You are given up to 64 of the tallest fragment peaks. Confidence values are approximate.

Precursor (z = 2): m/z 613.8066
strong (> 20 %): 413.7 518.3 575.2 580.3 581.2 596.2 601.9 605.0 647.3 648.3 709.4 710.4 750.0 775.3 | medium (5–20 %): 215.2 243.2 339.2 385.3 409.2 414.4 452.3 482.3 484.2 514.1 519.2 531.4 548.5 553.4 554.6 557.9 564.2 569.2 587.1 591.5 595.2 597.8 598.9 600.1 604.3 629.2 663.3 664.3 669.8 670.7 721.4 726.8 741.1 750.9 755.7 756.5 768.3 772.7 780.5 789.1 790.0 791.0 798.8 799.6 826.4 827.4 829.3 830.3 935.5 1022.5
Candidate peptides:
  LQPLQEPESW - very strong
Modified residues: none | Formula: C56H83N13O18 | Calculated mass: 1225.5979 Da | Bond coverage: 6 of 9 | Protein: Endothelial protein C receptor (PROCR, Q9UNN8) | Position in protein: 70-79 | Protein's organism: Homo sapiens
Annotated peaks: y5 (647.3) | b5 (580.3) | b6 (709.4) | y4 (518.3) | precursor-H2O 2+ (605.0) | y6 (775.3) | b6 isotope (710.4) | y5 isotope (648.3) | b4 (452.3) | b9 (1022.5) | y4 isotope (519.2) | b8 (935.5) | y5-H2O (629.2) | b3 (339.2)

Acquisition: The analysed material came from Homo sapiens. Conditions of this sample: method: Orbitrap Fusion Lumos, chymotrypsin digest, CID. The proteins had been digested by chymotrypsin. Frag. method: CID. Fragment tolerance: 0.5 m/z.